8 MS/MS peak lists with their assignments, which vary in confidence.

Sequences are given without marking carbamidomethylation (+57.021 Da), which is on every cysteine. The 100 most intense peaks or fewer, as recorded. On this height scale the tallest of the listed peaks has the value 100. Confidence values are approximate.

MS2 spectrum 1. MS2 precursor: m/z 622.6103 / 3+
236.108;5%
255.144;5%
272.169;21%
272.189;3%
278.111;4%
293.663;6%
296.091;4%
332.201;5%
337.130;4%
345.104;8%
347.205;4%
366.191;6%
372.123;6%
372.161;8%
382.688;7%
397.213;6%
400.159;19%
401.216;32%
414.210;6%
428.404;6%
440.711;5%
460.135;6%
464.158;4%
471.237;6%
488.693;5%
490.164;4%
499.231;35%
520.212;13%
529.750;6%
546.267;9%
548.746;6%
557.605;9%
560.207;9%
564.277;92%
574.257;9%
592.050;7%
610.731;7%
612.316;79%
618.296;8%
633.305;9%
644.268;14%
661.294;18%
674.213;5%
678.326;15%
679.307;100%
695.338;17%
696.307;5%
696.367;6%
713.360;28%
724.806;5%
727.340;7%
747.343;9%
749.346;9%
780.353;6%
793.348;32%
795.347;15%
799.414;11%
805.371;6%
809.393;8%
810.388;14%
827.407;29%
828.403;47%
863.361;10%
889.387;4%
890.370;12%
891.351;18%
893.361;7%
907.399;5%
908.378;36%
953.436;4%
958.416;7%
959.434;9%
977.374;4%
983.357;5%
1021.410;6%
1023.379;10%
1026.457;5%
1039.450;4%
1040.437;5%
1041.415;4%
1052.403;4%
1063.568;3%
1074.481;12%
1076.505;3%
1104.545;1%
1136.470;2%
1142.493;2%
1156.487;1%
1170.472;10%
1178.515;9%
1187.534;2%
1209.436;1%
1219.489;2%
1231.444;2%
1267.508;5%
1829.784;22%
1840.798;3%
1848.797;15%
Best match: FDHVITNMN(deam)NN(deam)YEPR 65%; else FDHVITNMN(deam)N(deam)NYEPR 25%
Too few site-determining ions to place the modification firmly.
Measured neutral mass: 1864.809 Da
Fragment ions, taking the likeliest candidate:
679.307 → y5+
564.277 → y4+
612.316 → b5+
908.378 → y7+
499.231 → b4+
793.348 → y6+
401.216 → y3+
827.407 → b7+
713.360 → b6+
272.169 → y2+
400.159 → b3+
661.294 → y5-H2O+
891.351 → y7-NH3+
810.388 → b7-NH3+
520.212 → y8++
890.370 → y7-H2O+
799.414 → a7+
546.267 → y4-H2O+
809.393 → b7-H2O+
345.104 → int(N(deam)NN(deam))
414.210 → b7++
471.237 → a4+
1021.410 → y8-H2O+
255.144 → y2-NH3+

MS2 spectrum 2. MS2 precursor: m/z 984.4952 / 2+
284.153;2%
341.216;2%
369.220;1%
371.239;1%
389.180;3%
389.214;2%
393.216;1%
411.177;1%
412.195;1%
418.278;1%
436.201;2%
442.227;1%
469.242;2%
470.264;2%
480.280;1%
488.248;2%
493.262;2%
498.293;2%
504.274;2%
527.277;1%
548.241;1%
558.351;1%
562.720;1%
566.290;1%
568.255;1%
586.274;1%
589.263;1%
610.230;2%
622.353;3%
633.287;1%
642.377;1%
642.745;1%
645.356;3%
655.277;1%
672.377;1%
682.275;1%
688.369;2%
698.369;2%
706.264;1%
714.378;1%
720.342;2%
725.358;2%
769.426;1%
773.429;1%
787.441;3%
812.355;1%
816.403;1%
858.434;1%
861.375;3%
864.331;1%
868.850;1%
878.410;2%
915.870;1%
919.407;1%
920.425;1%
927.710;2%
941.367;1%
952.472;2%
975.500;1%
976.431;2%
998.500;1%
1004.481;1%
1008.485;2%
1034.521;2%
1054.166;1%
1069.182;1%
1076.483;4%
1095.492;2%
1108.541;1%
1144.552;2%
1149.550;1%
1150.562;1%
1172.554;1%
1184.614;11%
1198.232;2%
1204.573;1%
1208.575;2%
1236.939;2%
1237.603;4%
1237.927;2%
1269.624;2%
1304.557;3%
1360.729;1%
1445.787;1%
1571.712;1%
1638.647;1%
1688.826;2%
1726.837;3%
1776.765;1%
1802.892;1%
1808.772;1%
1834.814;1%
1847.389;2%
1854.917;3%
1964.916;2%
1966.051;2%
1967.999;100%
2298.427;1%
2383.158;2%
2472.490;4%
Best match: LQVELDNVTGLLSQSDSK + a sodium ion in place of a proton (+21.982 Da) (site open) 40%
Measured neutral mass: 1966.976 Da
Fragment ions:
1854.917 → y17+
1726.837 → y16+
470.264 → b4+
436.201 → y4+
1034.521 → b9+
720.342 → b6+
341.216 → b3+
633.287 → y6-H2O+
975.500 → parent-H2O++

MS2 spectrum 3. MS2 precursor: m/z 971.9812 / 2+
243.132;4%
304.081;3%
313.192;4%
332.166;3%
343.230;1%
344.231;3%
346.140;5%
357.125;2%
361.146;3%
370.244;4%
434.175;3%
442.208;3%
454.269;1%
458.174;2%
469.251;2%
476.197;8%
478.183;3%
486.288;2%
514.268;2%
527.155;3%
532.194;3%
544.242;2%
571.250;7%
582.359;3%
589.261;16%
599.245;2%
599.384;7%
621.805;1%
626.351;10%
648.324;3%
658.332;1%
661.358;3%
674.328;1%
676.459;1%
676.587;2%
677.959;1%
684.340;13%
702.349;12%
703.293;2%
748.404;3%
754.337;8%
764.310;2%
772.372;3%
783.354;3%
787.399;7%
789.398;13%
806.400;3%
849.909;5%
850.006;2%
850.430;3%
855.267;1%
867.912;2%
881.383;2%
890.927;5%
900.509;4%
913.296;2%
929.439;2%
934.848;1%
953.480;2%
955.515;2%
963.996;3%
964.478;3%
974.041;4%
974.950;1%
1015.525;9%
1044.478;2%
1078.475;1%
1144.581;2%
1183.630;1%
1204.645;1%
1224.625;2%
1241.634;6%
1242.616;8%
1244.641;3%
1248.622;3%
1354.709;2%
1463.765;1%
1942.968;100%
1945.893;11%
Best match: LMSQELPEDWDKQPVK 99%
Monoisotopic mass: 1941.9506 Da
Error: -1.4 ppm
Cleavages seen: 9 of 15
Measured neutral mass: 1941.948 Da
Termini: one end was not made by the enzyme
Fragment ions:
1942.968 → parent+
589.261 → b5+
684.340 → b6-H2O+
702.349 → b6+
1015.525 → y8+
599.384 → y5+
571.250 → b5-H2O+
1241.634 → y10+
849.909 → y14++
900.509 → y7+
806.400 → y13++
442.208 → b4-H2O+
582.359 → y5-NH3+
332.166 → b3+
1354.709 → y11+
1144.581 → y9+
454.269 → y4-NH3+
343.230 → y3+

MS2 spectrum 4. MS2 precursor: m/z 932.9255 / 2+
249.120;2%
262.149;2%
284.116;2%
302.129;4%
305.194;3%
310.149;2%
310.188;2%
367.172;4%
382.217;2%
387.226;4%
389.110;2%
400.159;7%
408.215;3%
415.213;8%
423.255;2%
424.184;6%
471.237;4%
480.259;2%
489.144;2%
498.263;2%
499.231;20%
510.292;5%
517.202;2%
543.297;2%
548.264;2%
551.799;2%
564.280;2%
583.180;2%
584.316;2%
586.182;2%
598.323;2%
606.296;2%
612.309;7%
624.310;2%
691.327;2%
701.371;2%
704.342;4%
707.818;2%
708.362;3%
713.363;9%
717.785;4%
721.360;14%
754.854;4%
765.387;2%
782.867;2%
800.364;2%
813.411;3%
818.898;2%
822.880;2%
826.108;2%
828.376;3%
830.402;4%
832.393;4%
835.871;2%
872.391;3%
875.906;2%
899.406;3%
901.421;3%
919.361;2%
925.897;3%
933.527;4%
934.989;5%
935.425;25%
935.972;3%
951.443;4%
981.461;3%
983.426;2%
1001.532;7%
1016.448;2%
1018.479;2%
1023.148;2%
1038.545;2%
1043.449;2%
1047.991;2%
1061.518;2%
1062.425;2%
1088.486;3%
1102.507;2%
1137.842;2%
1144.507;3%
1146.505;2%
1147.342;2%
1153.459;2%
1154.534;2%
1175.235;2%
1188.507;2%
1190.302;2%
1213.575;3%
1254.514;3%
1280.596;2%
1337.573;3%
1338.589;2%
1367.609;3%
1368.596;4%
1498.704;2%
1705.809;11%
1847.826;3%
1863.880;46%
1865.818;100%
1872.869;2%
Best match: ETAILDDEEQPTVGGGPH 50%
Measured neutral mass: 1863.836 Da
Fragment ions:
721.360 → y8+
415.213 → b4+
510.292 → b5-H2O+
832.393 → y9-NH3+
367.172 → y4+
302.129 → b3+
387.226 → a4+
1337.573 → y13+
1144.507 → b10+
1016.448 → b9+
624.310 → y7+
606.296 → y7-H2O+
310.149 → y3+
1498.704 → b14+

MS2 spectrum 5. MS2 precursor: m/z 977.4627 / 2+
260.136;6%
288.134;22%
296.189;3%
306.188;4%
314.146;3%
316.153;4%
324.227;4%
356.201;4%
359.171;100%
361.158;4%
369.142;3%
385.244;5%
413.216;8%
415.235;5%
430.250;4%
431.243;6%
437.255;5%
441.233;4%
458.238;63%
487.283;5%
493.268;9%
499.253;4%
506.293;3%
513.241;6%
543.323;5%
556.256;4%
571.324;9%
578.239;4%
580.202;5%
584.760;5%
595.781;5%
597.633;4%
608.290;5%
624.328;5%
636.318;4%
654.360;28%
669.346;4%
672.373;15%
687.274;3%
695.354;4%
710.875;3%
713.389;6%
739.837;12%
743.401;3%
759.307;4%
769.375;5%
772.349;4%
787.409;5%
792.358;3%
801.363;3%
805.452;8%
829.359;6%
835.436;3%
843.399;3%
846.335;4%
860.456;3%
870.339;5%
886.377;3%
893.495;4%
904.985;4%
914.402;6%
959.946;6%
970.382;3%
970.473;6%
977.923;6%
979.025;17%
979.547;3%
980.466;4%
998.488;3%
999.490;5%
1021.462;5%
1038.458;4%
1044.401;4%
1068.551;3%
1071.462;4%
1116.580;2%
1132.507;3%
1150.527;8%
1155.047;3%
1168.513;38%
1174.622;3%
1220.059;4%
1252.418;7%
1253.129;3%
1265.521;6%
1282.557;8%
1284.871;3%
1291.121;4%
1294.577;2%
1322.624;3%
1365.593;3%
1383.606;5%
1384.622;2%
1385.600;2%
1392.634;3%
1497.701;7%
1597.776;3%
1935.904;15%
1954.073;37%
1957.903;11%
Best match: (+26)-FNAVLTNPQGDYDTSTGK 90%
Monoisotopic mass: 1952.9116 Da
Error: -0.4 ppm
Cleavages seen: 9 of 17
Measured neutral mass: 1952.911 Da
Fragment ions:
359.171 → b3+
458.238 → b4+
1168.513 → y11+
654.360 → b6-H2O+
288.134 → b2+
672.373 → b6+
739.837 → y14-H2O++
571.324 → b5+
1282.557 → y12+
260.136 → a2+
1265.521 → y12-NH3+
1383.606 → y13+
608.290 → y6+
385.244 → int(AVLT)
584.760 → y11++
1071.462 → y10+
1068.551 → b10+
886.377 → y8+
1365.593 → y13-H2O+

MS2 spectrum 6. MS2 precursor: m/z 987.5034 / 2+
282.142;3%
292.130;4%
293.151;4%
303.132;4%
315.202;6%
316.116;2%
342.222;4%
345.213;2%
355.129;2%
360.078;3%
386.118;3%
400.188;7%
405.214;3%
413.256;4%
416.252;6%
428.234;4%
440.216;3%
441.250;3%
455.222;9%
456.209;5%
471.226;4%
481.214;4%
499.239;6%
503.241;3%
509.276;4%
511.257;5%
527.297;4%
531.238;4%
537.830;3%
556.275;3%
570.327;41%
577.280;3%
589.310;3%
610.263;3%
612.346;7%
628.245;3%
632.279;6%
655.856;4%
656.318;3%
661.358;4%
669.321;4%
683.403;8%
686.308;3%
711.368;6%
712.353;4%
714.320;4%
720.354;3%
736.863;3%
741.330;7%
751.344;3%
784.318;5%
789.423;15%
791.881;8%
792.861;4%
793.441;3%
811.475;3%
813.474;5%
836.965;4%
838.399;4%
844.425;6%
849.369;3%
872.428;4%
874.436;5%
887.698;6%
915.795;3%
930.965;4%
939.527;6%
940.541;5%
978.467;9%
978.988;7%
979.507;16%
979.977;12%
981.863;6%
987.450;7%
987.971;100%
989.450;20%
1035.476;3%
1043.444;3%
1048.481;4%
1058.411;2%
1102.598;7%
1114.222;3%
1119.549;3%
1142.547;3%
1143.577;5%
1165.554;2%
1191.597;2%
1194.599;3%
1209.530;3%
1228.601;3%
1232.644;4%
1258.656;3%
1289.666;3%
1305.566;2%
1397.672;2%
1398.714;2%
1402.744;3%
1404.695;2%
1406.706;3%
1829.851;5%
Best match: IGSNTVNWYQQLPGTAPK 90%
Monoisotopic mass: 1973.0007 Da
Error: -4.3 ppm
Cleavages seen: 8 of 17
Measured neutral mass: 1972.992 Da
Termini: one end was not made by the enzyme
Fragment ions:
570.327 → y6+
455.222 → b5-H2O+
683.403 → y7+
978.988 → parent-NH3++
1102.598 → y10+
315.202 → y3+
939.527 → y9+
416.252 → y4+
456.209 → b5-NH3+
303.132 → int(SNT)
930.965 → y17++
669.321 → b7-NH3+
872.428 → b8+
793.441 → y8-H2O+
811.475 → y8+
1035.476 → b9+
1404.695 → b12+

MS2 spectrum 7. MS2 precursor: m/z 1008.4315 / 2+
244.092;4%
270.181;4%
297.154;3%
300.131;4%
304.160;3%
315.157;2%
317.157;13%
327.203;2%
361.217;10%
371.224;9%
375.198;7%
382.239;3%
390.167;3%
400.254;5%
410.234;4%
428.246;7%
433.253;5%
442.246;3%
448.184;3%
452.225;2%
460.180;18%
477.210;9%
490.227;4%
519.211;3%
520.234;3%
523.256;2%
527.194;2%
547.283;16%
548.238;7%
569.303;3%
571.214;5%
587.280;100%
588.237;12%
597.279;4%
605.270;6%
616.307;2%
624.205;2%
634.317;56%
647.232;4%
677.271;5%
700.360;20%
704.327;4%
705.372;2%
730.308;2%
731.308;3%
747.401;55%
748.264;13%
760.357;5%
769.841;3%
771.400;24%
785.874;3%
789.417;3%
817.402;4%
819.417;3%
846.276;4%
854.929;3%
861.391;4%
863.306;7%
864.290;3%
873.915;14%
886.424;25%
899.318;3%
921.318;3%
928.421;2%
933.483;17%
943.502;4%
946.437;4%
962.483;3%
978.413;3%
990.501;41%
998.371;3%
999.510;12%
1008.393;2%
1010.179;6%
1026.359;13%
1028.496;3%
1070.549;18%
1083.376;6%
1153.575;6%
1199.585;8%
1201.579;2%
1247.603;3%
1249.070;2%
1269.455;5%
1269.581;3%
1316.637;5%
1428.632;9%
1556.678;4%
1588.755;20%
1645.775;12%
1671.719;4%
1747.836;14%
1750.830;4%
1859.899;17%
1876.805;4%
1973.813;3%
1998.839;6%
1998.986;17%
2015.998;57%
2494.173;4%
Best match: (+26)-NGFDQCDYGWLSDASVR 85%
Monoisotopic mass: 2014.8479 Da
Error: +0.3 ppm
Cleavages seen: 11 of 16
Measured neutral mass: 2014.848 Da
Fragment ions:
634.317 → y6+
747.401 → y7+
990.501 → y9+
460.180 → b4+
933.483 → y8+
547.283 → y5+
317.157 → a3+
748.264 → b6+
1026.359 → b8+
588.237 → b5+
361.217 → y3+
1428.632 → y12+
863.306 → b7+
1083.376 → b9+
1153.575 → y10+
1269.455 → b10+
571.214 → b5-NH3+
846.276 → b7-NH3+
1556.678 → y13+
1671.719 → y14+
998.371 → a8+
448.184 → int(GFDQ)
769.841 → y13-H2O++
616.307 → y6-H2O+

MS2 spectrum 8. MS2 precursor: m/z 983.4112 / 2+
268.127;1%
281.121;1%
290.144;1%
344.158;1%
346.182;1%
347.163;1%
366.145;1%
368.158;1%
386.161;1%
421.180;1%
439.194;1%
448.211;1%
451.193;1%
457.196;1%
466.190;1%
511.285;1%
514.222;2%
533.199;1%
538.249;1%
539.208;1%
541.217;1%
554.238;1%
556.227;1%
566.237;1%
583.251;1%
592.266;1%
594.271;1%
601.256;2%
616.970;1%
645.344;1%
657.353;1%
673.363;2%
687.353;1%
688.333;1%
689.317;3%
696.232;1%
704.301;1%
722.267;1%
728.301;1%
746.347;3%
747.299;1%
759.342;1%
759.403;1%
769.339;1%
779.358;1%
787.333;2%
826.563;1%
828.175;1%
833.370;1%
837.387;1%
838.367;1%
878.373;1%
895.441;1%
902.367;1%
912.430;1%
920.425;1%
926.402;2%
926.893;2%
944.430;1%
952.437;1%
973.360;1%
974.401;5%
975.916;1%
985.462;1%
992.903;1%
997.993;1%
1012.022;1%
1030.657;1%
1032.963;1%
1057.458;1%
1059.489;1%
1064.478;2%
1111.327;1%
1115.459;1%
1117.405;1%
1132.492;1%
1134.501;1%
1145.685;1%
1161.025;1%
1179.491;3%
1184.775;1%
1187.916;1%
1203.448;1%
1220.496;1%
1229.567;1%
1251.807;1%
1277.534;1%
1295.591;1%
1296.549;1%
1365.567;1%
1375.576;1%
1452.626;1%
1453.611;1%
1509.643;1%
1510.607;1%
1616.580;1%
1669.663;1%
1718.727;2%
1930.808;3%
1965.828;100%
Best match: NPSSAGSWN(deam)SGSSGPGSTGN(deam)R 90%
Monoisotopic mass: 1964.8096 Da
Error: -0.9 ppm
Cleavages seen: 15 of 20
Measured neutral mass: 1964.808 Da
Fragment ions:
1965.828 → parent+
974.401 → parent-H2O++
689.317 → y7+
746.347 → y8+
1179.491 → y13+
601.256 → b7+
514.222 → b6+
926.402 → y20++
787.333 → b8+
1064.478 → y12+
902.367 → b9+
281.121 → b3-H2O+
439.194 → b5-H2O+
368.158 → b4-H2O+
1365.567 → y14+
583.251 → b7-H2O+
592.266 → y6+
1115.459 → b12-H2O+
1452.626 → y15+
1509.643 → y16+
769.339 → b8-H2O+
833.370 → y9+
386.161 → b4+
759.342 → a8+
1203.448 → b13-NH3+
1220.496 → b13+
920.425 → y10+
290.144 → y2+
448.211 → y4+
347.163 → y3+

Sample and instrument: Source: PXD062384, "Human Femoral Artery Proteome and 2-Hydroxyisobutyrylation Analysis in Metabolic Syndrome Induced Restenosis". The origin of the sample is Homo sapiens. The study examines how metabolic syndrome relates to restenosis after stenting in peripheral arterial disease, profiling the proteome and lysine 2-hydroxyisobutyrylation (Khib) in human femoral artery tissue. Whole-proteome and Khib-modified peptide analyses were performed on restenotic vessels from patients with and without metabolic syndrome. Proteins were cut into peptides with trypsin. Data were collected on timsTOF Pro. Fragment peaks have been charge-reduced to 1+ wherever their charge could be determined.